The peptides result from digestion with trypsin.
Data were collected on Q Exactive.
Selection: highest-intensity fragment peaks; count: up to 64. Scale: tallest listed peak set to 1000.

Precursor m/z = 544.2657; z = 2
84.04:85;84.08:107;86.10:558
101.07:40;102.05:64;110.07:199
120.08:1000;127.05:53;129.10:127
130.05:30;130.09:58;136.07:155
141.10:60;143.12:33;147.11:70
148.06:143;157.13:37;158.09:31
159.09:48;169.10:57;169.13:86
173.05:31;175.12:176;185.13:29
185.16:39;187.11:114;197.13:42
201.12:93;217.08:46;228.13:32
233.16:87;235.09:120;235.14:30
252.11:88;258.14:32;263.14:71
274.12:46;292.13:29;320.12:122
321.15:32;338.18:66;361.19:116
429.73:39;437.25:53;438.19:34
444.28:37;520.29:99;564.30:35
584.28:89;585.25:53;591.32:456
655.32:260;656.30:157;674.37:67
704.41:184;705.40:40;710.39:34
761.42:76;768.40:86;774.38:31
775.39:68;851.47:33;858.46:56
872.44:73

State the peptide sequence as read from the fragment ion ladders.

Precursor neutral mass is 1086.517 Da (m/z 544.2657, charge state 2+).

y ladder from the C-terminus, baseline water + proton = 19.018:
y1 175.12: +156.10 = R
y2 338.18: +163.06 = Y
y3 437.25: +99.07 = V
y4 584.28: +147.03 = M(+15.99)
y5 655.32: +71.04 = A
y6 768.40: +113.08 = L/I
Remainder from the last y ion to MH+: 319.12 = a gap, not read here

b fragments, read from the N-terminus, starting with one proton (1.007):
b2 173.05: +172.04 = a mass that would fit D + G
b3 320.12: +147.07 = F

Putting the steps together: [172.04 Da]FLAM[Oxidation]VYR. This is not a full sequence. L = Leu or Ile.

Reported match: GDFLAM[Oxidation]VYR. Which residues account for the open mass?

GD accounts for the 172.04 gap (calc. 172.048).
The whole peptide comes to 1086.517 Da, against 1086.517 measured.

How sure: 99%
Fragment annotation:
mz,ion
120.08,immonium F
86.10,immonium L/I
591.32,y5-CH4SO
655.32,y5
175.12,y1
136.07,immonium Y
320.12,b3
584.28,y4
768.40,y6
263.14,internal VY
338.18,y2
437.25,y3
157.13,internal LA-CO
851.47,y7-CH4SO
321.15,y2-NH3
173.05,b2
158.09,y1-NH3
235.14,internal VY-CO
292.13,a3
185.13,internal LA